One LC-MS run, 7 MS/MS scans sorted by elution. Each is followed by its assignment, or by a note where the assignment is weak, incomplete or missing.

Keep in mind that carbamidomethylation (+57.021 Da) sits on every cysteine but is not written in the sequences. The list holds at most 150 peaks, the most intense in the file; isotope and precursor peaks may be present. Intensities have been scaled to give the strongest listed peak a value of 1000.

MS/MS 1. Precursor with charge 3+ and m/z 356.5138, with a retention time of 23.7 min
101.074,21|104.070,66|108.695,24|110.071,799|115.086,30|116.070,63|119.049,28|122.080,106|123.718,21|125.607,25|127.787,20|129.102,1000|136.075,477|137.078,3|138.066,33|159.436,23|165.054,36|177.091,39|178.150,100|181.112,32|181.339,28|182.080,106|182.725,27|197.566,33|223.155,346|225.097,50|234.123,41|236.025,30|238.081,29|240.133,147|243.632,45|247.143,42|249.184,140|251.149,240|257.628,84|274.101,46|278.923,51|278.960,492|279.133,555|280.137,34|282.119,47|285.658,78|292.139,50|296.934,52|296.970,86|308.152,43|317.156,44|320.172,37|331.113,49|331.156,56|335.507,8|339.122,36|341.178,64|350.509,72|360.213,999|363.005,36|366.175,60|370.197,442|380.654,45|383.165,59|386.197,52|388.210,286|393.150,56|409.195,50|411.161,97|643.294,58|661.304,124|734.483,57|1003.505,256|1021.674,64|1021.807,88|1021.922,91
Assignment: HIHSGEKPY [99%]
Assigned peaks:
110.071,imm H
136.075,imm Y
137.078,imm Y isotope
182.080,y1
223.155,a2
225.097,int. HS
251.149,b2
257.628,b5-H2O++
274.101,int. SGE
279.133,y2
280.137,y2 isotope
282.119,int. HSG
331.156,b6++
350.509,precursor-H2O+++
360.213,a3
370.197,b3-H2O
386.197,b7-H2O++
388.210,b3
409.195,y7++
411.161,int. HSGE
643.294,b6-H2O
661.304,b6

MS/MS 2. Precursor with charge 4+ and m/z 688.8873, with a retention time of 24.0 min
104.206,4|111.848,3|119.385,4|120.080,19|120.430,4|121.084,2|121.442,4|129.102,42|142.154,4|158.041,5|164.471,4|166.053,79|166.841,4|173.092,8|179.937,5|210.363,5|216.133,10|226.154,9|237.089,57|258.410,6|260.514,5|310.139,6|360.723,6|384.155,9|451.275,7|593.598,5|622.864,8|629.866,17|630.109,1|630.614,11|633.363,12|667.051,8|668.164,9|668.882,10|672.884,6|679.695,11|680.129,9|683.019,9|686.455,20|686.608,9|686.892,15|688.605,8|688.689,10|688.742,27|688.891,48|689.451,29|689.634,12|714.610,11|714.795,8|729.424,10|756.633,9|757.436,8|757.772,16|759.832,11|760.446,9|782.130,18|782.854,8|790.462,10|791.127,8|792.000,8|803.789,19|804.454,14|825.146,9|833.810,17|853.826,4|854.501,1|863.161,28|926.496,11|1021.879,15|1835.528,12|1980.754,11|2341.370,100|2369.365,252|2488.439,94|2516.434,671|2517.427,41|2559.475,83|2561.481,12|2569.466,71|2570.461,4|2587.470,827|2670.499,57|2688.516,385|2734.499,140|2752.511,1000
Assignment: (+42.01)-SSKKAKTKTTKKRPQRATSNVFAM(+15.99) [60%] / none of these [40%]
Assigned peaks:
120.080,imm F
121.084,imm F isotope
166.053,y1
173.092,b3++
216.133,int. SK
237.089,y2
384.155,y3
451.275,b8++
672.884,precursor-CH4SO++++
757.436,b20+++
757.772,b20+++ isotope
790.462,b21+++
863.161,b23+++
926.496,y16++
2341.370,a21
2369.365,b21
2488.439,a22
2516.434,b22
2517.427,b22 isotope
2559.475,a23
2569.466,b23-H2O
2570.461,b23-H2O isotope
2587.470,b23
2752.511,precursor

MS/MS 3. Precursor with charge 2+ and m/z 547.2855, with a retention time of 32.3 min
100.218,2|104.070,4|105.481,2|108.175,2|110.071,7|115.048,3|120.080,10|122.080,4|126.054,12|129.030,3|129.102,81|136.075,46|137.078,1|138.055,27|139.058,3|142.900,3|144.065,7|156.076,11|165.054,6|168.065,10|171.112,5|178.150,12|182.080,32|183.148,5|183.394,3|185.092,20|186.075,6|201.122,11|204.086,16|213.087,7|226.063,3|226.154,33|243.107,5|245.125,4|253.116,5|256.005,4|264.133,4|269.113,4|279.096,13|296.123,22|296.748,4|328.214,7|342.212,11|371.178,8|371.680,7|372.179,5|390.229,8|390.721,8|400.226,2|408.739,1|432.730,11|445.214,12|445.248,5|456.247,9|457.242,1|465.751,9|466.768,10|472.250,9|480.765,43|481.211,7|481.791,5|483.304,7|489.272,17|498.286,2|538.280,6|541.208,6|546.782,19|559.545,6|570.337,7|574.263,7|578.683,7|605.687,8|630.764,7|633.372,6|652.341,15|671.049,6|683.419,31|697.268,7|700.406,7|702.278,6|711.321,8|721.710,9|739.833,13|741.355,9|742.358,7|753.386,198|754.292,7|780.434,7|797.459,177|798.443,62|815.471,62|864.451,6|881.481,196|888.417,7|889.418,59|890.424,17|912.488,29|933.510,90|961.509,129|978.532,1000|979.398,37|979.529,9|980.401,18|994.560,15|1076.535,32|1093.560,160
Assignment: DPKTRSLNY [99%]
Assigned peaks:
136.075,imm Y
137.078,imm Y isotope
182.080,y1
185.092,a2
201.122,int. SL
213.087,b2
226.154,int. PK
279.096,y2-NH3
296.123,y2
390.721,b7-H2O++
432.730,y7-NH3++
480.765,y8-H2O++
483.304,int. PKTR
538.280,precursor-H2O++
570.337,int. PKTRS
652.341,y5
683.419,int. PKTRSL
753.386,y6
780.434,b7-H2O
798.443,b7
864.451,y7-NH3
881.481,y7
912.488,b8
961.509,y8-NH3
978.532,y8
979.529,y8 isotope
1093.560,precursor

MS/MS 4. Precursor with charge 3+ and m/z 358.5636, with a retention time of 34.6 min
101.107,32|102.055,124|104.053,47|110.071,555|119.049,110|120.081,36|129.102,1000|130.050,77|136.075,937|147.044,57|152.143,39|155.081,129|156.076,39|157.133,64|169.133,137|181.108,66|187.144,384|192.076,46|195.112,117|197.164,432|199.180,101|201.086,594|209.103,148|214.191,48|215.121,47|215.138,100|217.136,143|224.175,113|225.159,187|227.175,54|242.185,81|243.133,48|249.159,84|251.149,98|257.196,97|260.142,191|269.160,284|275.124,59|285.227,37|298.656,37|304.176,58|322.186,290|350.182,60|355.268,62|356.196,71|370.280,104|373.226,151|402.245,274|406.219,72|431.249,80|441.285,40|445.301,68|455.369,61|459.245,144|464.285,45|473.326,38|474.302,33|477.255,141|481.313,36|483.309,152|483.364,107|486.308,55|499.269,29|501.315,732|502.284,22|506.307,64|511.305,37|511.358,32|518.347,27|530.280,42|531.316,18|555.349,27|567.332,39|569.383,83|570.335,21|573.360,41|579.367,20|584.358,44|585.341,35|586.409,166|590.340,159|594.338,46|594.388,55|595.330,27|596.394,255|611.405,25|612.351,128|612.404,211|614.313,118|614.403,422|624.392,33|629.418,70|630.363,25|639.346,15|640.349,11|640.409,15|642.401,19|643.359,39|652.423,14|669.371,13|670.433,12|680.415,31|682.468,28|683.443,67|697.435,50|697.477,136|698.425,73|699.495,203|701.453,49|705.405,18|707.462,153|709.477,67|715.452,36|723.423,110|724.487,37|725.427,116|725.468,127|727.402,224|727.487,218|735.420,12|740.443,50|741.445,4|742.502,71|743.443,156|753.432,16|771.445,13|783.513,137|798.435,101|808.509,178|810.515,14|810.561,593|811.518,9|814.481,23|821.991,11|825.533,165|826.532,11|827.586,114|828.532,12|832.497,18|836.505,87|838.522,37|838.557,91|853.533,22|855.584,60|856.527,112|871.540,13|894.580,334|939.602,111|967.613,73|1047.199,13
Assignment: no confident match
Seems to contain ions of: YLAHLAHHL [z=3] - y2 269.160, y3 406.219, y4 477.255, y5 590.340, b6 669.371, y6 727.402, y7 798.435

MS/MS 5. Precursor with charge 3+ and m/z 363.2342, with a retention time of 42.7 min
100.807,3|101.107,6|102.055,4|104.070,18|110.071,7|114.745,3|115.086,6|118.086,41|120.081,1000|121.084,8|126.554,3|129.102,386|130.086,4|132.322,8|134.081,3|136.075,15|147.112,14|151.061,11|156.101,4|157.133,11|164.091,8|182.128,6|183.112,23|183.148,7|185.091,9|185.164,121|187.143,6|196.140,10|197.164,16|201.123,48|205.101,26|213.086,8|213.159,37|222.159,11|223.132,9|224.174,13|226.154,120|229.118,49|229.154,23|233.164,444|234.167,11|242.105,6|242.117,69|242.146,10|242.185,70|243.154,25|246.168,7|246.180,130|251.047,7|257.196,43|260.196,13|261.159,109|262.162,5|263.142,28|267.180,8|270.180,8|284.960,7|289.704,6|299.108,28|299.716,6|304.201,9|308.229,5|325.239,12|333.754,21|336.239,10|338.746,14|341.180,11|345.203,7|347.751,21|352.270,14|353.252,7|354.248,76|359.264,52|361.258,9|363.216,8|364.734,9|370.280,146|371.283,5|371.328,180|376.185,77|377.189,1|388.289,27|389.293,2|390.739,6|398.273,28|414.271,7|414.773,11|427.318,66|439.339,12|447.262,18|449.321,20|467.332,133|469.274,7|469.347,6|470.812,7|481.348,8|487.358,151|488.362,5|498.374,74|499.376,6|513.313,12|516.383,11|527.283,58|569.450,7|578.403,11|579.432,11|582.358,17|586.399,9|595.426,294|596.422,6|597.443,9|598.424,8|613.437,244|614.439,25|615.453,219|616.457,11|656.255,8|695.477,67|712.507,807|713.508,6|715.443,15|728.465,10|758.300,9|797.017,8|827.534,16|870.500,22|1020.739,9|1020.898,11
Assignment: FIDPKKIKV [99%]
Assigned peaks:
101.107,imm K
118.086,y1
120.081,imm F
121.084,imm F isotope
185.091,int. DP-CO
201.123,int. ID-CO
213.086,int. DP
226.154,int. PK
229.118,int. ID
229.154,y2-NH3
233.164,a2
234.167,a2 isotope
242.185,int. KI
246.180,y2
257.196,int. KK
261.159,b2
262.162,b2 isotope
299.716,y5-NH3++
308.229,y5++
341.180,int. DPK
354.248,int. PKK
359.264,y3
370.280,int. KKI
371.283,int. KKI isotope
376.185,b3
377.189,b3 isotope
414.271,y7++
467.332,int. PKKI
469.274,int. DPKK
469.347,y4-H2O
470.812,y8++
487.358,y4
488.362,y4 isotope
498.374,int. KKIK
499.376,int. KKIK isotope
595.426,int. PKKIK
598.424,y5-NH3
615.453,y5
616.457,y5 isotope
695.477,y6-NH3
712.507,y6
713.508,y6 isotope
827.534,y7

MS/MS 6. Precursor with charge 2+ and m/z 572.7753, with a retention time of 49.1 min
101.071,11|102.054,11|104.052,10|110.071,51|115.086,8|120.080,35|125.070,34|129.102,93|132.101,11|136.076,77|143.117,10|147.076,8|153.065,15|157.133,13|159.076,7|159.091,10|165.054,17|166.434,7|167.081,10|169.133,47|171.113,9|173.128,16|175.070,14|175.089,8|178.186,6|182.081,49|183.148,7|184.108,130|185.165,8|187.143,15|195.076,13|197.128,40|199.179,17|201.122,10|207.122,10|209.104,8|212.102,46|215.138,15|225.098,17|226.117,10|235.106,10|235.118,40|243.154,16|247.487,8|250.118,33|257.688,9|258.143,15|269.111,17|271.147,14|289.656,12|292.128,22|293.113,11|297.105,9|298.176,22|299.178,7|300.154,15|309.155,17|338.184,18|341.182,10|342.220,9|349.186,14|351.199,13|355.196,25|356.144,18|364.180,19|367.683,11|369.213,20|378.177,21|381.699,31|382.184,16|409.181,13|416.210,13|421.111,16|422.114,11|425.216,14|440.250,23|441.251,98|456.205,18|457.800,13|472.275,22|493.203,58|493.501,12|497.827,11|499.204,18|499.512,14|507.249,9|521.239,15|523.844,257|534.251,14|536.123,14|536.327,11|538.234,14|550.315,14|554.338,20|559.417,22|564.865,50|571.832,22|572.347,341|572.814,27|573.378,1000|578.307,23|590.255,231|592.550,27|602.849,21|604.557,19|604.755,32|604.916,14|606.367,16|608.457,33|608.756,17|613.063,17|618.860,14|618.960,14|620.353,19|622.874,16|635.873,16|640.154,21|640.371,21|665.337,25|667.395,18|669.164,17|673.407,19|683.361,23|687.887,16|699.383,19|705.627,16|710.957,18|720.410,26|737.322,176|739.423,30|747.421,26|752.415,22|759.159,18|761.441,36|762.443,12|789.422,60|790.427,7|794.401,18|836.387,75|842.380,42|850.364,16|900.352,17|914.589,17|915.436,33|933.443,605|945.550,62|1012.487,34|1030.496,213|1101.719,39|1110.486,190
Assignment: NPPVFPHSSY [99%]
Assigned peaks:
110.071,imm H
120.080,imm F
136.076,imm Y
147.076,int. SS-CO
169.133,int. PV-CO
175.070,int. SS
182.081,y1
184.108,a2
195.076,b2-NH3
197.128,int. PV
207.122,int. PH-CO
212.102,b2
225.098,int. HS
235.118,int. PH
269.111,y2
292.128,b3-NH3
309.155,b3
356.144,y3
382.184,int. FPH
409.181,int. PHSS
441.251,int. PPVF
493.203,y4
578.307,int. PVFPH
590.255,y5
665.337,int. PVFPHS
737.322,y6
836.387,y7
915.436,y8-H2O
933.443,y8
1012.487,y9-H2O
1030.496,y9

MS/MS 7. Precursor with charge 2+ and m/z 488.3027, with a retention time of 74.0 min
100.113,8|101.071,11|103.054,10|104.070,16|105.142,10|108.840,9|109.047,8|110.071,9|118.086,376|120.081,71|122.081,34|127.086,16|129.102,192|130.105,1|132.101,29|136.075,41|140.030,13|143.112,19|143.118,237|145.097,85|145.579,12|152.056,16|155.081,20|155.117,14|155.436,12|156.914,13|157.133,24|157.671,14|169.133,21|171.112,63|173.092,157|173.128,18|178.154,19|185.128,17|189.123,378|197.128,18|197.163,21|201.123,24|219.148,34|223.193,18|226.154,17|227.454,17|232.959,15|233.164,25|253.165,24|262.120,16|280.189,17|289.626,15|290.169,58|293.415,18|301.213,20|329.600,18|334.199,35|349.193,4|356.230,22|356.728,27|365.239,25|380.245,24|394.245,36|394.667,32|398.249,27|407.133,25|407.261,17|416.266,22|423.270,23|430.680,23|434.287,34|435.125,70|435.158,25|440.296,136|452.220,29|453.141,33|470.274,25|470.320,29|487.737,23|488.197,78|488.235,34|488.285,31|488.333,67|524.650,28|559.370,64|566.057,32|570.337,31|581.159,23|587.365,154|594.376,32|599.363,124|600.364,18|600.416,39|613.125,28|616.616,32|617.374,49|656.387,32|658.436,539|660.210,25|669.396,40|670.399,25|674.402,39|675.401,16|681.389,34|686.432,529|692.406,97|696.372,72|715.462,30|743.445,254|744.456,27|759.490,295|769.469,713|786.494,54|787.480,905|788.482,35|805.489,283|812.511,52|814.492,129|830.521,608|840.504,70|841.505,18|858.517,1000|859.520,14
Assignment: GLLRFVTAV [99%]
Assigned peaks:
118.086,y1
120.081,imm F
143.118,a2
145.097,int. TA-CO
155.081,int. TA-H2O
171.112,b2
173.092,int. TA
173.128,int. VT-CO
189.123,y2
201.123,int. VT
290.169,y3
394.245,b7++
423.270,b4-NH3
440.296,b4
559.370,a5
570.337,b5-NH3
587.365,b5
658.436,a6
674.402,y6-H2O
675.401,y6-H2O isotope
686.432,b6
692.406,y6
759.490,a7
769.469,b7-H2O
787.480,b7
788.482,b7 isotope
805.489,y7
830.521,a8
840.504,b8-H2O
841.505,b8-H2O isotope
858.517,b8
859.520,b8 isotope

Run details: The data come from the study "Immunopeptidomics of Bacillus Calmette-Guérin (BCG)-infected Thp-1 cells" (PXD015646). Conditions of this sample: organism: Homo sapiens infected with Mycobacterium bovis BCG; strain: THP-1; material: macrophage-like cells (PMA-differentiated); treatment: infection with BCG-GFP; extract: HLA class I-bound peptides (W6/32 immunoprecipitation); fraction: pooled odd HPLC fractions. No protease digestion was performed before the peptides were measured. Mass spectrometer: Orbitrap Fusion Lumos.